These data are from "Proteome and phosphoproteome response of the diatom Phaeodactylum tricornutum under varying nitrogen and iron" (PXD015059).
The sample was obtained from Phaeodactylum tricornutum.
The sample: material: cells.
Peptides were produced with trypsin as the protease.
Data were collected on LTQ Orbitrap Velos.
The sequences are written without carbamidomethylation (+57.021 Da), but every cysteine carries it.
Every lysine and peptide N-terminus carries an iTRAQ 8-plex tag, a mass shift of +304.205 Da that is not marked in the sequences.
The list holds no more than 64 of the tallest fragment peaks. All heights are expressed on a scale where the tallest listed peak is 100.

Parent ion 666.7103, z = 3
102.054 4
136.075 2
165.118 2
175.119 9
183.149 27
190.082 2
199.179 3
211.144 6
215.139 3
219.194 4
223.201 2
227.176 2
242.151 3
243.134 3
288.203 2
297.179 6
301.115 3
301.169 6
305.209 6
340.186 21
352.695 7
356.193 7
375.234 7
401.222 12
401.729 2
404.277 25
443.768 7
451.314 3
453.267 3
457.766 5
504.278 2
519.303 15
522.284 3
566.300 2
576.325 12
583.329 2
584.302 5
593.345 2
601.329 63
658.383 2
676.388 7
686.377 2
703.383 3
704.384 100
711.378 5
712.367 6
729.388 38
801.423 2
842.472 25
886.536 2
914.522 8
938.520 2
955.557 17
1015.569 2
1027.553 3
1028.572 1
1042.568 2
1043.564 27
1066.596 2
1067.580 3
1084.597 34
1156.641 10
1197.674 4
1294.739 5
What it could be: {"VN[Deamidated]GQPIELIQPESLR": "very strong"}
Molecular formula: C81[13C]7H148N23[15N]O28; Theoretical neutral mass: 1997.1100 Da; Cleavages seen: 14 of 14; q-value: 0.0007; Protein match: 40S ribosomal protein S16 (PHATRDRAFT_17519, B7FPK3); Location: 31-45; Organism: Phaeodactylum tricornutum; Order not fixed by the main ion series: none
Peak assignments:
102.054 4 immonium E
136.075 2 n/a
165.118 2 n/a
175.119 9 y_1
183.149 27 PI-28 internal
190.082 2 n/a
199.179 3 LI-28 internal
211.144 6 PI internal
215.139 3 IE-28 internal
219.194 4 n/a
223.201 2 n/a
227.176 2 LI internal
242.151 3 IQ internal
243.134 3 IE internal
288.203 2 y_2
297.179 6 n/a
301.115 3 N[Deamidated]GQ internal
301.169 6 y_5^2
305.209 6 n/a
340.186 21 PIE internal
352.695 7 n/a
356.193 7 y_6-18^2
375.234 7 y_3
401.222 12 n/a
401.729 2 n/a
404.277 25 b_1
443.768 7 n/a
451.314 3 n/a
453.267 3 PIEL internal
457.766 5 n/a
504.278 2 y_4
519.303 15 b_2
522.284 3 n/a
566.300 2 n/a
576.325 12 b_3
583.329 2 y_5-18
584.302 5 y_5-17
593.345 2 n/a
601.329 63 y_5
658.383 2 n/a
676.388 7 a_4
686.377 2 b_4-18
703.383 3 y_12-17^2
704.384 100 b_4
711.378 5 y_6-18
712.367 6 y_6-17
729.388 38 y_6
801.423 2 n/a
842.472 25 y_7
886.536 2 n/a
914.522 8 b_6
938.520 2 y_8-17
955.557 17 y_8
1015.569 2 a_7
1027.553 3 n/a
1028.572 1 n/a
1042.568 2 n/a
1043.564 27 b_7
1066.596 2 y_9-18
1067.580 3 y_9-17
1084.597 34 y_9
1156.641 10 b_8
1197.674 4 y_10
1294.739 5 y_11